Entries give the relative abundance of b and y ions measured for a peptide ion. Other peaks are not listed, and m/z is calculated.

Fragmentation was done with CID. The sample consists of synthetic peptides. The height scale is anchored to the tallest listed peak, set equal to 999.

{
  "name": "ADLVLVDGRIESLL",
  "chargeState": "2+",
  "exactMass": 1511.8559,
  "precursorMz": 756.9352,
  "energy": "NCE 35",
  "mz": [245.186, 300.155, 332.218, 394.237, 399.224, 461.261, 470.267, 501.285, 512.308, 526.809, 557.827, 574.345, 591.330, 607.361, 611.376, 634.846, 663.903, 691.388, 721.417, 726.403, 730.446, 783.425, 787.467, 902.494, 939.526, 1001.563, 1052.610, 1114.647, 1181.652, 1213.715, 1268.684, 1326.799, 1381.769],
  "intensity": [37, 52, 107, 2, 90, 60, 15, 1, 149, 47, 12, 77, 149, 17, 164, 765, 22, 999, 7, 126, 33, 73, 171, 314, 179, 226, 281, 200, 538, 15, 279, 1, 27],
  "ion": ["y2", "b3", "y3", "y7++", "b4", "y4", "b9++", "y9++", "b5", "b10++", "y10++", "y5", "b11++", "y11++", "b6", "b12++", "y12++", "b13++", "y13++", "b7", "y6", "b8", "y7", "y8", "b9", "y9", "b10", "y10", "b11", "y11", "b12", "y12", "b13"]
}

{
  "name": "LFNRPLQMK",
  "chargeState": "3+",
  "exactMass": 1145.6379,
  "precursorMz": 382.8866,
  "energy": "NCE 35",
  "mz": [147.113, 260.152, 261.160, 266.156, 278.153, 308.678, 314.682, 371.224, 375.203, 406.212, 435.253, 443.750, 500.773, 517.284, 519.296, 531.304, 616.349, 628.357, 741.441, 869.499],
  "intensity": [4, 3, 78, 18, 4, 11, 2, 9, 7, 3, 18, 999, 7, 654, 30, 5, 13, 1, 1, 2],
  "ion": ["y1", "y4++", "b2", "b4++", "y2", "y5++", "b5++", "b6++", "b3", "y3", "b7++", "y7++", "b8++", "y8++", "y4", "b4", "y5", "b5", "b6", "b7"]
}

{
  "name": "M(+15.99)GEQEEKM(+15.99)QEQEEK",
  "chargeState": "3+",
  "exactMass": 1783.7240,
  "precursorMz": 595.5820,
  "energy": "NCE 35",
  "mz": [203.103, 205.064, 267.132, 276.155, 331.653, 334.107, 395.682, 405.198, 424.676, 462.165, 469.200, 498.194, 533.248, 533.257, 562.223, 626.745, 662.290, 662.299, 720.250, 726.320, 755.295, 790.358, 790.841, 819.352, 819.817, 848.345, 937.393, 995.381, 1065.488, 1123.439, 1252.482],
  "intensity": [7, 145, 28, 302, 16, 391, 49, 97, 62, 98, 253, 136, 877, 877, 577, 155, 957, 957, 257, 999, 279, 570, 570, 992, 992, 215, 135, 39, 4, 11, 32],
  "ion": ["y3++", "b2", "y4++", "y2", "y5++", "b3", "y6++", "y3", "b7++", "b4", "y7++", "b8++", "y8++", "y4", "b9++", "b10++", "y10++", "y5", "b6", "y11++", "b12++", "y6", "y12++", "y13++", "b13++", "b7", "y7", "b8", "y8", "b9", "b10"]
}

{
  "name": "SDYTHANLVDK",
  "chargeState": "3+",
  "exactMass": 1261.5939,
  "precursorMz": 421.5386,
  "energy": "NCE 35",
  "mz": [131.574, 147.113, 181.108, 203.066, 237.650, 262.140, 294.671, 302.622, 330.190, 338.140, 361.208, 366.130, 395.162, 398.719, 449.243, 451.704, 467.177, 474.292, 501.238, 530.775, 558.751, 588.288, 588.335, 604.236, 659.372, 675.273, 789.316, 796.431, 897.479, 902.400],
  "intensity": [1, 7, 1, 106, 5, 6, 2, 4, 1, 5, 20, 12, 9, 65, 117, 9, 3, 11, 3, 999, 7, 147, 147, 3, 11, 1, 3, 5, 1, 1],
  "ion": ["y2++", "y1", "y3++", "b2", "y4++", "y2", "y5++", "b5++", "y6++", "b6++", "y3", "b3", "b7++", "y7++", "y8++", "b8++", "b4", "y4", "b9++", "y9++", "b10++", "y10++", "y5", "b5", "y6", "b6", "b7", "y7", "y8", "b8"]
}

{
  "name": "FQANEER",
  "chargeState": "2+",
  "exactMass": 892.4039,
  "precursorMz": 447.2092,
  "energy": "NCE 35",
  "mz": [175.119, 274.127, 276.134, 304.162, 309.646, 347.171, 373.675, 433.204, 461.214, 590.257, 618.284, 719.299, 746.343],
  "intensity": [111, 16, 431, 86, 11, 83, 64, 141, 28, 52, 999, 81, 65],
  "ion": ["y1", "y4++", "b2", "y2", "y5++", "b3", "y6++", "y3", "b4", "b5", "y5", "b6", "y6"]
}

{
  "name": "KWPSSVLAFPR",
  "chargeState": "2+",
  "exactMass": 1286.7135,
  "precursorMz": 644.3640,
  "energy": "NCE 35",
  "mz": [272.172, 293.653, 302.184, 315.182, 343.187, 395.235, 399.729, 412.234, 419.240, 435.248, 487.277, 490.277, 499.266, 557.308, 580.317, 586.298, 603.361, 685.367, 702.430, 789.462, 798.451, 869.488, 876.494, 973.547, 1016.556, 1113.609, 1159.626],
  "intensity": [33, 5, 7, 101, 10, 10, 12, 17, 39, 8, 71, 51, 24, 43, 667, 27, 103, 17, 33, 38, 31, 25, 68, 999, 33, 27, 128],
  "ion": ["y2", "b5++", "y5++", "b2", "b6++", "y7++", "b7++", "b3", "y3", "b8++", "y9++", "y4", "b4", "b10++", "y10++", "b5", "y5", "b6", "y6", "y7", "b7", "b8", "y8", "y9", "b9", "b10", "y10"]
}

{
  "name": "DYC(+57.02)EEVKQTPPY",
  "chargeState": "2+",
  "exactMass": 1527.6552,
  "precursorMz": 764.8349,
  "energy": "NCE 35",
  "mz": [279.098, 279.134, 367.198, 376.187, 439.128, 477.234, 481.253, 545.774, 568.171, 577.245, 605.293, 625.772, 625.790, 674.298, 697.213, 733.388, 796.282, 832.456, 924.377, 961.499, 1052.435, 1090.542, 1153.483, 1250.536, 1250.572, 1347.589, 1413.635],
  "intensity": [145, 145, 6, 720, 30, 43, 4, 6, 28, 8, 13, 79, 79, 76, 90, 280, 188, 79, 19, 55, 55, 37, 999, 40, 40, 1, 1],
  "ion": ["b2", "y2", "y6++", "y3", "b3", "y4", "y8++", "y9++", "b4", "b9++", "y5", "b10++", "y10++", "b11++", "b5", "y6", "b6", "y7", "b7", "y8", "b8", "y9", "b9", "b10", "y10", "b11", "y11"]
}

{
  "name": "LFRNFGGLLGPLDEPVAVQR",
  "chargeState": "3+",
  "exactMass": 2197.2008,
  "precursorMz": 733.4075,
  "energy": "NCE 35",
  "mz": [201.627, 209.134, 237.145, 261.160, 266.156, 303.178, 335.206, 368.200, 396.711, 399.727, 402.246, 417.261, 453.253, 457.241, 473.283, 531.304, 538.306, 562.309, 572.352, 590.820, 643.374, 647.362, 669.404, 678.372, 703.904, 732.414, 765.409, 792.415, 798.447, 813.936, 834.459, 891.481, 898.988, 905.499, 913.474, 969.531, 1012.552, 1018.583, 1026.558, 1043.066, 1075.605, 1123.611, 1172.657, 1180.632, 1285.742, 1400.769, 1406.800, 1463.822, 1529.811, 1725.932],
  "intensity": [3, 5, 10, 96, 18, 111, 75, 41, 40, 46, 137, 38, 62, 50, 183, 74, 251, 868, 150, 389, 364, 340, 999, 183, 143, 12, 387, 160, 260, 166, 180, 118, 165, 375, 581, 557, 229, 403, 361, 310, 352, 244, 41, 176, 25, 4, 9, 7, 22, 2],
  "ion": ["y3++", "b3++", "y4++", "b2", "b4++", "y2", "y6++", "b6++", "b7++", "y7++", "y3", "b3", "b8++", "y8++", "y4", "b4", "b10++", "y10++", "y5", "y11++", "b12++", "y12++", "y6", "b5", "y13++", "y14++", "b14++", "b7", "y7", "b15++", "y16++", "y17++", "b17++", "b8", "y8", "y18++", "b19++", "b9", "y9", "y19++", "b10", "y10", "b11", "y11", "b12", "b13", "y13", "y14", "b14", "b16"]
}

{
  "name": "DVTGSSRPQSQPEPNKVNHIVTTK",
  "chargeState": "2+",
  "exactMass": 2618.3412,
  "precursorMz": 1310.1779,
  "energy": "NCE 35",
  "mz": [448.277, 460.204, 547.236, 561.361, 685.321, 690.386, 698.420, 703.337, 790.869, 800.390, 812.462, 904.450, 910.487, 911.531, 928.448, 959.013, 961.472, 1015.480, 1030.001, 1037.064, 1039.626, 1080.580, 1086.543, 1136.078, 1143.539, 1152.606, 1153.669, 1186.601, 1203.130, 1237.125, 1240.592, 1250.722, 1252.664],
  "intensity": [47, 3, 17, 70, 16, 18, 76, 175, 2, 17, 130, 29, 4, 94, 93, 18, 26, 112, 230, 46, 49, 71, 639, 681, 474, 81, 40, 248, 125, 606, 57, 411, 999],
  "ion": ["y4", "b5", "b6", "y5", "b13++", "y12++", "y6", "b7", "b15++", "b8", "y7", "b17++", "y16++", "y8", "b9", "y17++", "b18++", "b10", "b19++", "y18++", "y9", "y19++", "b20++", "b21++", "b11", "y21++", "y10", "b22++", "y22++", "b23++", "b12", "y11", "y23++"]
}

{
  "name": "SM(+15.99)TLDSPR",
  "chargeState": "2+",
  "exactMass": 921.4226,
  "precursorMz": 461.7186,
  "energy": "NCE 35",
  "mz": [175.119, 235.075, 272.172, 294.161, 336.122, 344.685, 359.204, 418.203, 449.206, 474.231, 564.233, 587.315, 651.265, 688.362, 748.318, 835.398],
  "intensity": [15, 413, 129, 4, 199, 7, 286, 54, 97, 384, 137, 310, 32, 999, 6, 1],
  "ion": ["y1", "b2", "y2", "y5++", "b3", "y6++", "y3", "y7++", "b4", "y4", "b5", "y5", "b6", "y6", "b7", "y7"]
}

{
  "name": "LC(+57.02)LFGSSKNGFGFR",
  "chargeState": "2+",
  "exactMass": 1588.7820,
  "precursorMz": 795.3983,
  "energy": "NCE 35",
  "mz": [274.122, 322.187, 379.209, 387.206, 413.222, 447.231, 500.254, 504.253, 526.277, 528.765, 534.274, 583.299, 591.296, 602.299, 606.298, 658.841, 678.328, 697.342, 708.342, 738.856, 765.360, 825.437, 893.455, 912.469, 999.501, 1007.498, 1056.522, 1064.519, 1203.591, 1211.588, 1268.609, 1316.675, 1415.678, 1476.705],
  "intensity": [179, 16, 100, 178, 16, 18, 32, 28, 63, 79, 41, 223, 46, 364, 23, 697, 54, 387, 26, 539, 83, 181, 49, 273, 269, 66, 999, 36, 593, 64, 21, 289, 50, 6],
  "ion": ["b2", "y2", "y3", "b3", "y7++", "b8++", "y9++", "b9++", "y4", "y10++", "b4", "y5", "b5", "y11++", "b11++", "y12++", "b6", "y6", "b13++", "y13++", "b7", "y7", "b8", "y8", "y9", "b9", "y10", "b10", "y11", "b11", "b12", "y12", "b13", "y13"]
}

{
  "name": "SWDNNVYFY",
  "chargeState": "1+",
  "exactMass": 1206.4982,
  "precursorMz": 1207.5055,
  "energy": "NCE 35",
  "mz": [389.146, 492.213, 503.188, 591.281, 617.231, 705.324, 716.300, 819.367, 879.363, 934.394, 1026.432, 1120.473],
  "intensity": [11, 15, 26, 16, 73, 22, 520, 29, 425, 27, 999, 12],
  "ion": ["b3", "y3", "b4", "y4", "b5", "y5", "b6", "y6", "b7", "y7", "b8", "y8"]
}

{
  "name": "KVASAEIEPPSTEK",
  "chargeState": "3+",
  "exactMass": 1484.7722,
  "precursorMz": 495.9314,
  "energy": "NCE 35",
  "mz": [147.113, 189.105, 228.171, 229.142, 276.155, 281.148, 293.663, 299.208, 329.674, 350.205, 377.203, 386.240, 394.195, 414.727, 450.737, 457.277, 463.253, 464.235, 515.259, 550.777, 555.295, 561.288, 586.320, 594.293, 605.819, 629.812, 658.341, 670.341, 679.346, 699.404, 787.383, 828.446, 900.467, 1022.552, 1210.631],
  "intensity": [3, 1, 4, 3, 5, 17, 11, 26, 812, 123, 9, 18, 69, 730, 53, 33, 52, 16, 4, 5, 5, 58, 262, 6, 6, 8, 999, 19, 7, 173, 117, 262, 10, 1, 1],
  "ion": ["y1", "y3++", "b2", "b5++", "y2", "y5++", "b6++", "b3", "y6++", "b7++", "y3", "b4", "y7++", "b8++", "y8++", "b5", "b9++", "y4", "y9++", "y10++", "b11++", "y5", "b6", "y11++", "b12++", "y12++", "y6", "b13++", "y13++", "b7", "y7", "b8", "y8", "b10", "b12"]
}

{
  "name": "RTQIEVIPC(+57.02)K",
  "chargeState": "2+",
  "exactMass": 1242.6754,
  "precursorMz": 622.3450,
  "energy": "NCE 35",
  "mz": [258.156, 307.143, 314.674, 364.208, 386.215, 404.196, 420.751, 469.277, 499.299, 517.280, 549.292, 616.349, 628.341, 727.410, 745.391, 840.494, 858.475, 937.547, 986.534, 1087.582, 1097.577],
  "intensity": [102, 49, 2, 6, 40, 518, 2, 2, 15, 40, 1, 13, 41, 100, 9, 999, 2, 6, 3, 5, 49],
  "ion": ["b2", "y2", "b5++", "b6++", "b3", "y3", "b7++", "b8++", "b4", "y4", "b9++", "y5", "b5", "b6", "y6", "b7", "y7", "b8", "y8", "y9", "b9"]
}